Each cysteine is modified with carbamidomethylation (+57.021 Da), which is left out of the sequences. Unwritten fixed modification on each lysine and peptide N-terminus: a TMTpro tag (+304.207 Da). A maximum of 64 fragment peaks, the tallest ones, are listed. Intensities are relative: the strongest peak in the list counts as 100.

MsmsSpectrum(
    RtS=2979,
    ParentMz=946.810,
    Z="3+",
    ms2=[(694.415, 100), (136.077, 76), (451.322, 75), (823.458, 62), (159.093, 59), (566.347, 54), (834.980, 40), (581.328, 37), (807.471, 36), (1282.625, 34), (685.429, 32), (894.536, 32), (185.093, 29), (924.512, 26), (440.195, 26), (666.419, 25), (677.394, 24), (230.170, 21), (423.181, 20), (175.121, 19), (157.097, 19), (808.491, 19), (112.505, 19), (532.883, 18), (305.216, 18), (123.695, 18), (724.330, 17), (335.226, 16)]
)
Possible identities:
1. EFLETQDDYEPSWSLQDK | very likely, 90%
Formula: C115[13C]14H190N24[15N]4O43 | Monoisotopic mass: 2837.3893 Da | Intensity explained: 69% | Cleavages seen: 8 of 17 | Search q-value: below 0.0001 | Protein's organism: Mus musculus
Fragment assignments: 451.32 [y1]; 566.35 [y2]; 894.54 [y5]; 581.33 [b2]; 694.42 [b3]; 823.46 [b4]; 924.51 [b5]; 1282.63 [b8]; 677.39 [y3-NH3]; 666.42 [a3]; 157.10 [int(PS-CO)]; 185.09 [int(PS)]; 136.08 [Imm-Y]; 159.09 [Imm-W]; 305.22 [cleaved tag]

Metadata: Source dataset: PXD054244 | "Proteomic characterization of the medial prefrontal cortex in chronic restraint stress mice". The specimen is from Mus musculus. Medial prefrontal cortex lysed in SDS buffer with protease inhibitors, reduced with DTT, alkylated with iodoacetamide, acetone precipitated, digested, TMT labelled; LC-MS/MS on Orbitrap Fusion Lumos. Experimental condition: material: medial prefrontal cortex. For digestion, trypsin was used. Instrument: Orbitrap Fusion Lumos.